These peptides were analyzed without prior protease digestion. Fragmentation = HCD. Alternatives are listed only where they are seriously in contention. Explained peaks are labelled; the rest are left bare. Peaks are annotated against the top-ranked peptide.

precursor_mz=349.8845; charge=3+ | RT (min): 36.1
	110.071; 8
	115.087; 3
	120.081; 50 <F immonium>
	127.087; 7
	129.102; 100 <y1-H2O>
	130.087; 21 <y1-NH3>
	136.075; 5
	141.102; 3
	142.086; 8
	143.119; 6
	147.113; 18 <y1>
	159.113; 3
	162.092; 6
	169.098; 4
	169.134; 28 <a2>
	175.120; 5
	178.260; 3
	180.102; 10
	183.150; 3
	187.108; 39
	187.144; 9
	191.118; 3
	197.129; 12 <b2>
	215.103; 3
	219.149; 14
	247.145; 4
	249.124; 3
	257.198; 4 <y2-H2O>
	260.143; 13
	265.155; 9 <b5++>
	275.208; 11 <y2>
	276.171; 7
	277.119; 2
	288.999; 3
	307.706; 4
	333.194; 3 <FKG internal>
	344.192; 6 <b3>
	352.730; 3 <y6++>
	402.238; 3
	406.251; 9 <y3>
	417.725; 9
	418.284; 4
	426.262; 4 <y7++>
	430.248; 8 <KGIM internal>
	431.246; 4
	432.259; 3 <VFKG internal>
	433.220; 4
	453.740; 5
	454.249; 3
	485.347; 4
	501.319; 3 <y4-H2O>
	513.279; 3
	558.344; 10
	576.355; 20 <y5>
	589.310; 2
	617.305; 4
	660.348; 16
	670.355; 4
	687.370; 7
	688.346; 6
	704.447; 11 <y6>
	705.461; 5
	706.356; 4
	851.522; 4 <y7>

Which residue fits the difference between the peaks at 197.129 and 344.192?
Gap 147.063: phenylalanine (F), residue mass 147.068.

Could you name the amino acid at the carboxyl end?
K, that is, lysine.

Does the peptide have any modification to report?
No, none to report.

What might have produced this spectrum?
#1 PVFKGIMKK 0.99

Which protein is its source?
ATP-dependent RNA helicase DDX54 (DDX54, Q8TDD1), residues 106 to 114.